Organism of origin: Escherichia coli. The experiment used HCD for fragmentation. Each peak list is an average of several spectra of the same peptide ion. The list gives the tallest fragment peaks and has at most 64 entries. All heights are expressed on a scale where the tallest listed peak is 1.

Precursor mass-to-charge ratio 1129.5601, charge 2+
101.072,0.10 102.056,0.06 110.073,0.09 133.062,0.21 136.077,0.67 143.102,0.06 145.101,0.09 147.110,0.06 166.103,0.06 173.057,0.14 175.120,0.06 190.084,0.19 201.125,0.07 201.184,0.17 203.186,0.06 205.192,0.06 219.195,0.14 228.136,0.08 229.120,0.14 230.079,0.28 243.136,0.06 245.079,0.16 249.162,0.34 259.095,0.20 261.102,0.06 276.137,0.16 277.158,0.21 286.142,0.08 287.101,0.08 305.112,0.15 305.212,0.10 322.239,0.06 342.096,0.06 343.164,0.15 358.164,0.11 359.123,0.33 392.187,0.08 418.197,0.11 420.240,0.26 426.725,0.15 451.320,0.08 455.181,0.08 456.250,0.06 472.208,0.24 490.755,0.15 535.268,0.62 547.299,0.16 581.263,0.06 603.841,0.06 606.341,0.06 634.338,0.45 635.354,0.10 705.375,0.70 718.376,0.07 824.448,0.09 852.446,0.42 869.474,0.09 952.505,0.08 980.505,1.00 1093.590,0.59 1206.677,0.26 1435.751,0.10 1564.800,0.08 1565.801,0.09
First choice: (+304.21)-DDVAFQIINDELYLDGN (99%)
Calculated monoisotopic mass: 2257.1057 Da | Share of listed intensity explained: 81%
Fragment matches: 101.072 is imm. Q; 102.056 is imm. E; 133.062 is y1; 136.077 is imm. Y; 173.057 is y2-17; 190.084 is y2; 201.125 is internal-LD-28; 228.136 is internal-IN; 229.120 is internal-LD; 230.079 is internal-ND; 243.136 is internal-EL; 245.079 is internal-DE; 249.162 is internal-LY-28; 276.137 is internal-FQ; 277.158 is internal-LY; 286.142 is internal-DVA; 287.101 is y3-18; 305.112 is y3; 305.212 is whole tag; 343.164 is internal-IND; 358.164 is internal-DEL; 359.123 is internal-NDE; 392.187 is internal-YLD; 418.197 is y4; 420.240 is b1; 456.250 is internal-IIND; 472.208 is internal-INDE; 535.268 is b2; 581.263 is y5; 606.341 is a3; 634.338 is b3; 705.375 is b4; 824.448 is a5; 852.446 is b5; 952.505 is a6; 980.505 is b6; 1093.590 is b7; 1206.677 is b8; 1435.751 is b10; 1564.800 is b11; 1565.801 is b11 isotope